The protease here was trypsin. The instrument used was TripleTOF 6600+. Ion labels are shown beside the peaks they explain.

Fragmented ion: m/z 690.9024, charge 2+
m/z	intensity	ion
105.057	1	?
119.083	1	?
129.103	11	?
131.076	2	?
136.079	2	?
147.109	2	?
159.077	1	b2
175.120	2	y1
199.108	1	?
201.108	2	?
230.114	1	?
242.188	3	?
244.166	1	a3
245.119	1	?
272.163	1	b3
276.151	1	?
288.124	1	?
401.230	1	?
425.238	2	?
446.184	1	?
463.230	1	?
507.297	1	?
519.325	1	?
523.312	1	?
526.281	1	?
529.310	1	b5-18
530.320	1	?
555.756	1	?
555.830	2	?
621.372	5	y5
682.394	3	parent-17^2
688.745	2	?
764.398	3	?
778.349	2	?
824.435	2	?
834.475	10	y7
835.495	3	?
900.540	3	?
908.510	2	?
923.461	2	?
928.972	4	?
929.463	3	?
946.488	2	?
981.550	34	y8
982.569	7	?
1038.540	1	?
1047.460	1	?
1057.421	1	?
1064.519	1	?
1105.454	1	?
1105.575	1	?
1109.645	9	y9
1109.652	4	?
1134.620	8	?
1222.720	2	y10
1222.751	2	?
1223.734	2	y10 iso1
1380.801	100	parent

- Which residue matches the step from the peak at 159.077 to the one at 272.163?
  Observed 113.086, residue mass 113.084, matched to leucine or isoleucine (L/I).

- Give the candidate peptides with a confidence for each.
  SAIKFNVVYLAR, very high, 99%

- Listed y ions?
  y1, y5, y7, y8, y9 and y10.

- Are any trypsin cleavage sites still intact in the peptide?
  Cleavage did not occur after K4; the total is 1.

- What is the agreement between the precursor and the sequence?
  Using the theoretical m/z of 690.9035, one obtains an error of -1.6 ppm.